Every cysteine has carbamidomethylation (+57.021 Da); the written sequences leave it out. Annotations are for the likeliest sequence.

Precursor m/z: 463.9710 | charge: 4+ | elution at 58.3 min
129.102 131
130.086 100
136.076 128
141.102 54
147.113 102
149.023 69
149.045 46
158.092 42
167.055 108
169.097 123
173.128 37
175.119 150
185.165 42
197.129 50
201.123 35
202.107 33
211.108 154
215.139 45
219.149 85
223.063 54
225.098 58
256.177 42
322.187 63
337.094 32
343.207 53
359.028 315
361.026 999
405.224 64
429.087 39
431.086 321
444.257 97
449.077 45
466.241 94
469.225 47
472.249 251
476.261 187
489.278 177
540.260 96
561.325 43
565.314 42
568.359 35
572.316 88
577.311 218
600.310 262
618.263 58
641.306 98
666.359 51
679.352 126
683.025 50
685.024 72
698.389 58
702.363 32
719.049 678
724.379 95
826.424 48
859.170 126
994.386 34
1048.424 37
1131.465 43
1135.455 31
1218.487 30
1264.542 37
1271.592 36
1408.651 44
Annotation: y1-H2O = 129.10 | y1-NH3 = 130.09 | imm. Y = 136.08 | y1 = 147.11 | b2 = 211.11 | y5 = 561.33 | y6 = 698.39 | y11 = 1271.59 | y12 = 1408.65
Candidates, best first:
- LN[-17.0265]FSHGSHEYHAETIK, tentative

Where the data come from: Origin (species): Schistosoma mansoni. Sample conditions: material: male posterior third (back end); time: adult, 45 days after mouse infection; sex: male. Proteolytic enzyme: trypsin.